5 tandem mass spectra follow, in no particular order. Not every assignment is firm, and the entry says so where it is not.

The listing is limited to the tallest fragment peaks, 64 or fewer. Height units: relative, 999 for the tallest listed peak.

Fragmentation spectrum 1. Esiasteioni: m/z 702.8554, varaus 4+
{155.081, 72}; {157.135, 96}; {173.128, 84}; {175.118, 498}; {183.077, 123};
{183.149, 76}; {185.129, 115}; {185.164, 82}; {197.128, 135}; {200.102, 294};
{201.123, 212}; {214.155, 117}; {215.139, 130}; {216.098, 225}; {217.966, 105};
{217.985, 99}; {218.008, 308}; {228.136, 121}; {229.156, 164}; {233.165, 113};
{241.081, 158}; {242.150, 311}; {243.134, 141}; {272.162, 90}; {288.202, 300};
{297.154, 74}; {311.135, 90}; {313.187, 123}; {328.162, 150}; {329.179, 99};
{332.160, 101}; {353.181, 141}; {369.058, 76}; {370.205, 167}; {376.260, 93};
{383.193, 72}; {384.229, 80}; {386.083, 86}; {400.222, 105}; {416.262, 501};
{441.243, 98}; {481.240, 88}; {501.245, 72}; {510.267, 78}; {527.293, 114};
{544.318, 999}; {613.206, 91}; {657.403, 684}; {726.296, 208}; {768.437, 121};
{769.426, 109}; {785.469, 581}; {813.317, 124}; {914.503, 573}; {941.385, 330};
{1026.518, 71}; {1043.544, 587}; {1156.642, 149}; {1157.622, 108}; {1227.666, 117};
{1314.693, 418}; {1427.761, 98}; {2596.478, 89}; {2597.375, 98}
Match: YC[+119.0041]VQLSQIQAQISALEEQLQQIR [tentative]
Peak assignments: 157.135 [int(AL-CO)], 173.128 [int(LS-CO)], 175.118 [y1], 185.129 [int(AL)], 200.102 [int(QA)], 201.123 [int(LS)], 214.155 [int(QL-CO)], 215.139 [int(LE-CO)], 216.098 [int(SQ)], 228.136 [int(VQ)], 242.150 [int(QL)], 243.134 [int(LE)], 272.162 [int(ISA)], 288.202 [y2], 313.187 [int(IQA)], 328.162 [int(QAQ)], 329.179 [int(QLS)], 370.205 [int(QIQ)], 386.083 [b2], 416.262 [y3], 441.243 [int(QIQA)], 527.293 [y4-NH3], 544.318 [y4], 613.206 [b4], 657.403 [y5], 726.296 [b5], 768.437 [y6-NH3], 769.426 [y13-H2O 2+], 785.469 [y6], 813.317 [b6], 914.503 [y7], 941.385 [b7], 1026.518 [y8-NH3], 1043.544 [y8], 1156.642 [y9], 1227.666 [y10], 1314.693 [y11]

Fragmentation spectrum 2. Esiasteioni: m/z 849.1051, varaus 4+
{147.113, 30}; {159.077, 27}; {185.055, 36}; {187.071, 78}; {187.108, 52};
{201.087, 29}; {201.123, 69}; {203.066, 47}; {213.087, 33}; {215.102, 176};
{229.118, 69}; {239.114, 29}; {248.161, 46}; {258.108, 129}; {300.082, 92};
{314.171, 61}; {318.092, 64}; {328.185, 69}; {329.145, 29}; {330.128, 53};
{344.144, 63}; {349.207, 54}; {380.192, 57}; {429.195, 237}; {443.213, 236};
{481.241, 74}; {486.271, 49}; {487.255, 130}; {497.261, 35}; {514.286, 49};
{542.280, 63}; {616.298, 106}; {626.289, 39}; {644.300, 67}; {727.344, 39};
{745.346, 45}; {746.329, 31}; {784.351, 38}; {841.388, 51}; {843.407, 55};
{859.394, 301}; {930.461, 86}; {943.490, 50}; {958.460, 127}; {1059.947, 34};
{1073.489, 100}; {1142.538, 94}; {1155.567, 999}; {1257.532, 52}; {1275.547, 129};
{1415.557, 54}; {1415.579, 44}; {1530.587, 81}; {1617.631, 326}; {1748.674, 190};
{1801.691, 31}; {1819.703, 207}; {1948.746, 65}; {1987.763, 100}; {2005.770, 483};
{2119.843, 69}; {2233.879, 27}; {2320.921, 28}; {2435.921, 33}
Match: IEHTYTGGVDSDLGEAMSDCDPD[Dehydrated]GPLM[Oxidation]CHTTK [tentative]; else IEHTYTGGVDSDLGEAMSDCD[Dehydrated]PDGPLM[Oxidation]CHTTK [tentative]; else IEHTYTGGVDSDLGEAMSD[Dehydrated]CDPDGPLM[Oxidation]CHTTK [doubtful]
The site of the modification is ambiguous.
Peak assignments (top candidate): 147.113 [y1], 159.077 [int(TG)], 185.055 [int(DS-H2O)], 187.071 [int(GE)], 187.108 [int(VD-CO)], 201.087 [int(EA)], 201.123 [int(DL-CO)], 203.066 [int(DS)], 213.087 [int(DP)], 215.102 [int(VD)], 229.118 [int(DL)], 239.114 [int(HT)], 248.161 [y2], 258.108 [int(GEA)], 300.082 [int(DSD-H2O)], 318.092 [int(DSD)], 329.145 [int(GGVD)], 349.207 [y3], 380.192 [b3], 481.241 [b4], 486.271 [y4], 626.289 [b5-H2O], 644.300 [b5], 727.344 [b6-H2O], 745.346 [b6], 784.351 [b7-H2O], 841.388 [b8-H2O], 859.394 [b8], 930.461 [a9], 958.460 [b9], 1059.947 [y20 2+], 1073.489 [b10], 1257.532 [b12-H2O], 1275.547 [b12], 1415.579 [y13], 1530.587 [y14], 1617.631 [y15], 1748.674 [y16], 1801.691 [y17-H2O], 1819.703 [y17], 1948.746 [y18], 1987.763 [y19-H2O], 2005.770 [y19], 2233.879 [y21], 2320.921 [y22], 2435.921 [y23]

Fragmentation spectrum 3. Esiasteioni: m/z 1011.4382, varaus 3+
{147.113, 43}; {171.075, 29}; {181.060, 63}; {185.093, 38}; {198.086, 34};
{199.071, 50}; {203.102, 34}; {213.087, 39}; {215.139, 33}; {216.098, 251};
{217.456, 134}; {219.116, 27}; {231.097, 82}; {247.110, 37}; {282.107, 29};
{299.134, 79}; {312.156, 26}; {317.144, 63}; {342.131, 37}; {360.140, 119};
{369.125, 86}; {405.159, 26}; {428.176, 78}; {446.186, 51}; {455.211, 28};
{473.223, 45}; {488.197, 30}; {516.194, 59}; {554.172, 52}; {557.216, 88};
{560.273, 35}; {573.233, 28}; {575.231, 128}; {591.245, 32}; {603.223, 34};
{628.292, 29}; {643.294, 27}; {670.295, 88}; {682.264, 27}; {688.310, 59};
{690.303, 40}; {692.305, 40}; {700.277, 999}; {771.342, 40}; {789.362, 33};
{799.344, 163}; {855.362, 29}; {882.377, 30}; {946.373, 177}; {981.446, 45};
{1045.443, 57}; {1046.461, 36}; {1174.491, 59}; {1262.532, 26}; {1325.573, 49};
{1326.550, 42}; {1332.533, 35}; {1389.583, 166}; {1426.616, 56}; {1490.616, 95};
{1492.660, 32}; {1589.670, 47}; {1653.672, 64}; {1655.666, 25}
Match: SQTEEITSTTDSVYTGGTEVM[+15.9949]VPSFC[+119.0041]K [tentative]
Peak assignments: 147.113 [y1], 185.093 [int(PS)], 198.086 [b2-H2O], 199.071 [b2-NH3], 203.102 [int(TT)], 213.087 [int(TE-H2O)], 215.139 [int(IT)], 216.098 [b2], 219.116 [int(VM[+15.9949]-CO)], 231.097 [int(TE)], 247.110 [int(VM[+15.9949])], 299.134 [b3-H2O], 317.144 [b3], 342.131 [y5-NH3 2+], 360.140 [int(TEE)], 369.125 [y2], 405.159 [int(STTD)], 428.176 [b4-H2O], 446.186 [b4], 473.223 [int(TEEI)], 488.197 [int(QTEE)], 516.194 [y3], 554.172 [int(PSFC[+119.0041])], 557.216 [b5-H2O], 575.231 [b5], 603.223 [y4], 670.295 [b6-H2O], 682.264 [y5-H2O], 688.310 [b6], 700.277 [y5], 771.342 [b7-H2O], 789.362 [b7], 799.344 [y6], 882.377 [y7-CH4SO], 946.373 [y7], 981.446 [y8-CH4SO], 1045.443 [y8], 1174.491 [y9], 1262.532 [b12-H2O], 1325.573 [y12-CH4SO], 1389.583 [y12], 1490.616 [y13], 1653.672 [y14]

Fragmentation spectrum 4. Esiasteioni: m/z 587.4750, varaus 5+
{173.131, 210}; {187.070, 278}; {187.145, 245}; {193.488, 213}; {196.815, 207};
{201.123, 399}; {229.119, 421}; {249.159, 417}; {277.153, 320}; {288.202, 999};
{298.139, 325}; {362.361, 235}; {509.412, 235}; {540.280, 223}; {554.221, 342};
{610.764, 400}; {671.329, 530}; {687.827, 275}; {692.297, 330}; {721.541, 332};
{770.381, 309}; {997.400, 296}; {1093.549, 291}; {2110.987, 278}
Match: VEESGEHVILGTGELYLDC[+119.0041]VMHDLR [tentative]
Peak assignments: 187.070 [int(GE)], 201.123 [a2], 229.119 [b2], 249.159 [int(LY-CO)], 277.153 [int(LY)], 288.202 [y2], 554.221 [y8 2+], 610.764 [y9 2+], 671.329 [y5], 692.297 [y10 2+], 1093.549 [b10]

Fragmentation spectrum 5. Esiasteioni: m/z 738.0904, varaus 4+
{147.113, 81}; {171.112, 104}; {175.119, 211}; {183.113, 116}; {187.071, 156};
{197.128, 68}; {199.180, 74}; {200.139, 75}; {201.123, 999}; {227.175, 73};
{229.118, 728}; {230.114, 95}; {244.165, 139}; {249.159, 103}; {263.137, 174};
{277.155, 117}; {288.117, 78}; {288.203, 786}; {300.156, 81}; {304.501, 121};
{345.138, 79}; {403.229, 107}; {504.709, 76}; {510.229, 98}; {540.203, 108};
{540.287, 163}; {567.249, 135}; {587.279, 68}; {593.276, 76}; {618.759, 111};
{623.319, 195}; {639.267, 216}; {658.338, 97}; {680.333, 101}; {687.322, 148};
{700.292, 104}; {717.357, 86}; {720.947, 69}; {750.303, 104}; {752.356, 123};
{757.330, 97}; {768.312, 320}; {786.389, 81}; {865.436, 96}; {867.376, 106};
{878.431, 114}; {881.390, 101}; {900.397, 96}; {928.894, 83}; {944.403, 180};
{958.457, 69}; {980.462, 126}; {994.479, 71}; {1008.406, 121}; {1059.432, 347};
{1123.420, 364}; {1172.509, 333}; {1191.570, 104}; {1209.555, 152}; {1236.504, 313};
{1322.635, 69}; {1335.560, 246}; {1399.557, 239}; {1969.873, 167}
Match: VEESGEHVILGTGELYLDC[+119.0041]VM[+15.9949]HDLR [tentative]
Peak assignments: 171.112 [int(LG)], 175.119 [y1], 187.071 [int(GE)], 199.180 [int(IL-CO)], 201.123 [a2], 227.175 [int(IL)], 229.118 [b2], 249.159 [int(LY-CO)], 277.155 [int(LY)], 288.117 [int(TGE)], 288.203 [y2], 300.156 [int(GEL)], 345.138 [int(GTGE)], 403.229 [y3], 504.709 [y7 2+], 540.287 [y4], 618.759 [y9 2+], 623.319 [y5-CH4SO], 687.322 [y5], 700.292 [y10 2+], 750.303 [b7-H2O], 768.312 [b7], 786.389 [y6], 867.376 [b8], 900.397 [y14 2+], 928.894 [y15 2+], 944.403 [y7-CH4SO], 980.462 [b9], 1008.406 [y7], 1059.432 [y8-CH4SO], 1123.420 [y8], 1172.509 [y9-CH4SO], 1236.504 [y9], 1399.557 [y10], 1969.873 [y16]

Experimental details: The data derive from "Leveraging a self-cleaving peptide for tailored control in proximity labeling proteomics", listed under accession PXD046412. Taxonomy: Homo sapiens. The study tests a T2A self-cleaving peptide and a non-cleavable mutant as matched controls for TurboID proximity labeling, so that the protein of interest is present in both experimental and control setups. It is applied to find interactors of the glucocorticoid receptor and the SARS-CoV-2 nucleocapsid and NSP7 proteins in doxycycline-inducible human cells. Proteins were digested with trypsin. Measured on Q Exactive HF. Peaks come from MaxQuant's processed lists, in which most multiply charged fragments are given as 1+.